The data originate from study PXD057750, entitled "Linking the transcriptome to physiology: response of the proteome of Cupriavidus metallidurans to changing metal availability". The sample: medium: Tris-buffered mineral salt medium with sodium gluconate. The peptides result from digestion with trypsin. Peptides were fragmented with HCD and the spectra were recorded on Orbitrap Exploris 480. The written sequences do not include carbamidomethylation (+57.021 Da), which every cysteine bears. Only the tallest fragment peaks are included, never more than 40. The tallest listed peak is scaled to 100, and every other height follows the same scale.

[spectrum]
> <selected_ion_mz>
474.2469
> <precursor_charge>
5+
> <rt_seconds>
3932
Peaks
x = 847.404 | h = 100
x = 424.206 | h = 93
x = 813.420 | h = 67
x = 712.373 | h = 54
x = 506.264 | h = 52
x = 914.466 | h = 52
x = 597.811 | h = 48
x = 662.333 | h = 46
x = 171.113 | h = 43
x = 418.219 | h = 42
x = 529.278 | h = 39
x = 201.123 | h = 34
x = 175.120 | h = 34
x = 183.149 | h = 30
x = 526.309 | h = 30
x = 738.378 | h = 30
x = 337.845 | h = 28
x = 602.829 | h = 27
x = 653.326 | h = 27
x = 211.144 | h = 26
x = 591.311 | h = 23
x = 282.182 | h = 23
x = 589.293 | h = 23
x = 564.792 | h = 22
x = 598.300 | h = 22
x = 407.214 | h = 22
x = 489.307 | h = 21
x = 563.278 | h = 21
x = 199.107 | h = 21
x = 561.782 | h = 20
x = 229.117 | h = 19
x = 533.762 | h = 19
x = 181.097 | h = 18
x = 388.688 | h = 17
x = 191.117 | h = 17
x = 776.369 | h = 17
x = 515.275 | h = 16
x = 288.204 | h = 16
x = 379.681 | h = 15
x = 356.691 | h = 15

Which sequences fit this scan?
SHDHLSVAPLAVEPTTGETHLR, 99%

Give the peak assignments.
171.113 int VA
175.120 y1
181.097 int PT-18
183.149 int PL-28
199.107 int PT
201.123 int LS
211.144 int PL
229.117 int VE
282.182 int APL
288.204 y2
337.845 y9^3
356.691 y6^2
379.681 b7-18^2
388.688 b7^2
407.214 y7^2
424.206 b8^2
506.264 y9^2
526.309 y4
529.278 b10^2
561.782 y10-18^2
564.792 b11^2
712.373 y6
776.369 b7
813.420 y7
847.404 b8
914.466 y8

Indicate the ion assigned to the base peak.
Assignment for m/z 847.404: b8, i.e. the first 8 residues (SHDHLSVA), charge 1+.

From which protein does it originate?
Large ribosomal subunit protein bL32 (rpmF, Q1LKL7), residues 18 to 39.